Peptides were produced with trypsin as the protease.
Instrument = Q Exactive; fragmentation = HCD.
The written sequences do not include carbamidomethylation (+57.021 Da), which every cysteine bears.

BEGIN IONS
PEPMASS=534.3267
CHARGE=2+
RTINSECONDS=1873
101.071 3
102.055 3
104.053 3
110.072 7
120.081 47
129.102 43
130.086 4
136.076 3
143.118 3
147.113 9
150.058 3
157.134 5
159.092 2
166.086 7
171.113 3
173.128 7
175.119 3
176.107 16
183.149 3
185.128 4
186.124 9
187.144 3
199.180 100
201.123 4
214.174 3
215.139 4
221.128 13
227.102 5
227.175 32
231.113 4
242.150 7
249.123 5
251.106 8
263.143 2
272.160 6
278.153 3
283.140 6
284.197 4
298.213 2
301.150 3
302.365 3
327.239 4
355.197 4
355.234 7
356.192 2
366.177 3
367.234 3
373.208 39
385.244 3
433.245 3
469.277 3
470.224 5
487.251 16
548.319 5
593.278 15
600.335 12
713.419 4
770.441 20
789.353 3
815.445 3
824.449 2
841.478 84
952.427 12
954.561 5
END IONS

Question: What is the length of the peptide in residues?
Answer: Its length is 10 residues.

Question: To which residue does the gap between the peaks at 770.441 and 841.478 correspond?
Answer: The spacing of 71.037 matches alanine (A), whose residue mass is 71.037.

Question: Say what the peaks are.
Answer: {"y1": 147.113, "y3": 373.208, "y4": 487.251, "y5": 600.335, "y6": 713.419, "y7": 770.441, "y8": 841.478, "y9": 954.561, "b2": 227.175, "b3": 298.213, "b4": 355.234, "y1-H2O": 129.102, "y1-NH3": 130.086, "y3-H2O": 355.197, "y4-NH3": 470.224, "y8-NH3": 824.449, "a2": 199.180, "a4": 327.239, "internal-GL-CO": 143.118, "internal-IA-CO": 157.134, "internal-GL": 171.113, "internal-IA": 185.128, "internal-PE": 227.102, "internal-IAG": 242.150, "internal-GLL": 284.197, "immonium E": 102.055}

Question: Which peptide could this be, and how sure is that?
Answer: LIAGLLNPEK [99%]

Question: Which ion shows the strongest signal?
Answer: The m/z 199.180 peak is a2, meaning the first 2 residues (LI), charge 1+, minus CO.